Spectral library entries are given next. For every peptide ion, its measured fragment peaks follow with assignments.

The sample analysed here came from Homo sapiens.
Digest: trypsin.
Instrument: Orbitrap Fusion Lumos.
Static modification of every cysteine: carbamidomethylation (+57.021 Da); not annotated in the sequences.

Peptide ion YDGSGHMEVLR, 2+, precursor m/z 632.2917
[129.101, 47]
[136.075, 717] [immonium Y]
[175.118, 352] [y1]
[178.193, 38]
[195.086, 52] [internal-GH]
[207.112, 39]
[212.102, 27]
[233.091, 138]
[251.101, 269] [a2]
[271.175, 71] [y2-NH3]
[279.096, 271] [b2]
[282.117, 38] [internal-SGH]
[288.202, 167] [y2]
[311.145, 59]
[336.117, 115] [b3]
[339.141, 37] [internal-GSGH]
[373.189, 51]
[387.270, 212] [y3]
[392.709, 355] [y6++]
[403.703, 33]
[405.136, 35] [b4-H2O]
[421.220, 185] [y7++]
[429.703, 28]
[454.165, 56]
[460.226, 47]
[464.736, 187] [y8++]
[470.180, 31]
[475.237, 54]
[484.241, 85] [y9-H2O++]
[493.247, 1000] [y9++]
[516.314, 353] [y4]
[533.239, 34]
[541.753, 79] [y10-H2O++]
[550.760, 609] [y10++]
[559.294, 40]
[589.235, 156] [a6]
[592.779, 68]
[599.221, 83] [b6-H2O]
[614.284, 67]
[617.232, 129] [b6]
[623.287, 273] [prec-H2O++]
[647.353, 830] [y5]
[657.350, 32]
[672.265, 36]
[698.291, 42]
[748.271, 74] [b7]
[761.345, 33]
[784.412, 323] [y6]
[799.433, 29]
[813.320, 37]
[841.433, 478] [y7]
[858.405, 188]
[868.450, 65]
[877.318, 104] [b8]
[928.464, 174] [y8]
[967.502, 32]
[968.474, 45]
[976.383, 90] [b9]
[985.486, 670] [y9]
[1082.514, 31]
[1083.501, 29]
[1089.470, 51] [b10]
[1100.512, 377] [y10]
[1110.504, 36]
Confidence: 0.99

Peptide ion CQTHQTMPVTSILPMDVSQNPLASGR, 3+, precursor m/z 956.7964
[169.132, 66] [internal-PV-CO]
[175.117, 38] [y1]
[197.127, 52] [internal-PV]
[201.104, 38]
[232.139, 30] [y2]
[242.148, 109]
[258.107, 43]
[280.164, 98] [internal-PVT-H2O]
[298.174, 47] [internal-PVT]
[319.171, 82] [y3]
[344.126, 135] [internal-PMD]
[349.185, 65] [y7-NH3++]
[367.195, 40]
[369.137, 33]
[370.206, 46]
[390.209, 45] [y4]
[415.200, 28]
[417.219, 90]
[443.196, 44] [internal-PMDV]
[444.178, 47] [b7++]
[492.703, 90] [b8++]
[499.247, 39]
[527.204, 35] [b4]
[532.246, 49]
[542.237, 78] [b9++]
[583.757, 32] [b10-H2O++]
[584.232, 28]
[592.762, 28] [b10++]
[600.345, 169] [y6]
[618.268, 117]
[627.271, 88] [b11-H2O++]
[645.329, 135]
[655.259, 54] [b5]
[683.820, 29] [b12-H2O++]
[686.336, 105] [y13++]
[714.386, 81] [y7]
[738.301, 30] [b6-H2O]
[756.308, 79] [b6]
[760.356, 163]
[842.429, 79]
[859.421, 242]
[869.339, 111] [b7-H2O]
[887.348, 372] [b7]
[929.479, 225] [y9]
[958.492, 176]
[1028.546, 149] [y10]
[1071.574, 97]
[1083.469, 88] [b9]
[1143.572, 149] [y11]
[1186.603, 106]
[1253.538, 117] [b11-H2O]
[1271.540, 40] [b11]
[1274.615, 79] [y12]
[1301.630, 204]
[1353.650, 31] [y13-H2O]
[1354.646, 45] [y13-NH3]
[1366.627, 53] [b12-H2O]
[1371.665, 1000] [y13]
[1414.713, 128]
[1484.750, 110] [y14]
[1497.721, 109] [b13]
[1543.761, 81]
[1654.795, 42]
[1671.815, 56]
Confidence: 0.99

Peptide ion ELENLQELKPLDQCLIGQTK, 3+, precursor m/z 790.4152
[178.216, 176]
[184.071, 198]
[195.040, 126]
[197.128, 325]
[212.066, 271]
[215.139, 667] [a2]
[225.123, 221] [b2-H2O]
[226.081, 126]
[229.093, 730]
[243.133, 203] [b2]
[244.092, 187]
[248.160, 153] [y2]
[258.108, 201]
[269.088, 247]
[286.114, 582]
[294.181, 279]
[312.130, 163]
[326.170, 146] [internal-PLD]
[352.124, 116]
[354.167, 175] [b3-H2O]
[365.218, 319]
[371.192, 183] [internal-LQE]
[380.119, 227]
[380.193, 104]
[433.241, 435] [y4]
[468.210, 155] [b4-H2O]
[478.303, 151]
[546.321, 184] [y5]
[581.295, 195] [b5-H2O]
[612.821, 125]
[614.267, 97]
[615.362, 360]
[636.835, 270] [y11++]
[659.410, 123] [y6]
[676.854, 119]
[700.882, 176] [y12++]
[711.381, 200]
[727.347, 123] [internal-PLDQCL]
[738.864, 106]
[744.405, 304]
[773.870, 96]
[782.383, 311]
[819.431, 140] [y7]
[822.452, 137]
[840.428, 100]
[857.485, 403]
[858.471, 212]
[860.434, 169]
[877.465, 131] [y15-NH3++]
[930.465, 105] [y8-NH3]
[931.466, 316]
[947.494, 103] [y8]
[986.543, 99]
[988.492, 119]
[1004.556, 879]
[1062.526, 177] [y9]
[1078.539, 125]
[1167.616, 271]
[1206.610, 109]
[1216.607, 103]
[1224.639, 1000]
[1272.659, 998] [y11]
[1295.676, 268]
[1352.697, 486]
Confidence: 0.99

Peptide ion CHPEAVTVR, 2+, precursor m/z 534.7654
[110.071, 81] [immonium H]
[129.102, 335]
[133.043, 19] [a1]
[136.075, 18]
[149.045, 22]
[158.092, 23] [y1-NH3]
[166.060, 39]
[169.097, 23]
[171.076, 43]
[175.118, 146] [y1]
[178.192, 44]
[193.753, 21]
[193.775, 24]
[207.087, 29]
[240.134, 149]
[241.118, 40]
[253.075, 130]
[258.144, 42]
[270.102, 122] [a2]
[281.070, 224]
[284.942, 21]
[293.114, 22]
[298.096, 542] [b2]
[312.178, 33]
[371.229, 34] [internal-AVTV]
[383.216, 40]
[386.218, 26] [y7++]
[406.224, 143]
[445.749, 26] [y8-H2O++]
[452.234, 23]
[454.749, 38] [y8++]
[485.283, 29]
[496.300, 96]
[513.278, 43]
[525.781, 26]
[526.272, 110]
[526.760, 88]
[527.252, 27]
[539.256, 92]
[545.340, 68] [y5]
[572.314, 34]
[611.330, 53]
[643.356, 52]
[652.342, 29]
[672.374, 46]
[674.373, 27]
[698.358, 201]
[705.269, 25]
[714.398, 36]
[753.431, 27] [y7-H2O]
[754.407, 44] [y7-NH3]
[771.435, 1000] [y7]
[811.442, 404]
[812.393, 127]
[813.371, 27]
[940.485, 280]
[941.453, 177]
[952.430, 28]
Confidence: 0.99

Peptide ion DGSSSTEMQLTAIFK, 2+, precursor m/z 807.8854
[136.075, 294]
[137.853, 244]
[142.437, 244]
[147.113, 513] [y1]
[173.056, 463] [b2]
[175.118, 299]
[200.138, 522]
[202.745, 256]
[242.077, 802] [b3-H2O]
[260.086, 330] [b3]
[267.149, 374]
[294.181, 1000] [y2]
[329.111, 362] [b4-H2O]
[345.238, 273]
[407.262, 490] [y3]
[415.201, 481]
[478.301, 598] [y4]
[491.177, 537]
[579.348, 762] [y5]
[692.433, 585] [y6]
[714.388, 430]
[790.401, 327]
[820.497, 602] [y7]
[821.483, 386]
[855.219, 423]
[884.469, 692]
[951.536, 991] [y8]
[1080.582, 680] [y9]
[1181.618, 794] [y10]
[1209.529, 308]
[1232.640, 375]
[1269.639, 410]
[1338.662, 427] [y12-NH3]
[1417.611, 326]
[1508.653, 299]
Confidence: 0.99

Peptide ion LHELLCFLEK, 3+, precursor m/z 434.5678
[116.016, 52]
[120.080, 1000] [immonium F]
[129.102, 139] [y1-H2O]
[130.086, 71] [y1-NH3]
[133.043, 258] [immonium C(cam)]
[136.075, 113]
[143.117, 304]
[147.113, 174] [y1]
[157.133, 135]
[158.092, 57]
[171.112, 48]
[175.118, 211]
[185.127, 67]
[187.107, 87]
[207.113, 46]
[210.950, 87]
[215.138, 55]
[224.112, 36]
[233.164, 106]
[243.133, 108]
[251.102, 50]
[251.150, 246] [b2]
[258.144, 171] [y2-H2O]
[261.159, 51]
[262.151, 69]
[267.105, 49]
[267.149, 196]
[276.156, 154] [y2]
[280.111, 61]
[289.686, 42]
[294.180, 104]
[300.118, 50]
[305.162, 64]
[307.093, 55]
[308.106, 95]
[322.187, 40]
[380.192, 445] [b3]
[389.238, 130] [y3]
[390.209, 168]
[406.197, 54]
[408.186, 78]
[421.190, 83] [internal-LCF]
[457.245, 153]
[465.282, 43] [a4]
[475.264, 46] [b4-H2O]
[493.277, 364] [b4]
[503.291, 192]
[536.308, 221] [y4]
[554.281, 34]
[565.981, 39]
[568.280, 36]
[572.282, 327]
[573.286, 476]
[586.286, 129]
[606.362, 174] [b5]
[607.325, 57]
[616.375, 129]
[687.415, 133]
[696.338, 170] [y5]
[699.370, 330]
[720.351, 208]
[778.473, 37]
[905.673, 37]
[1055.235, 39]
Confidence: 0.99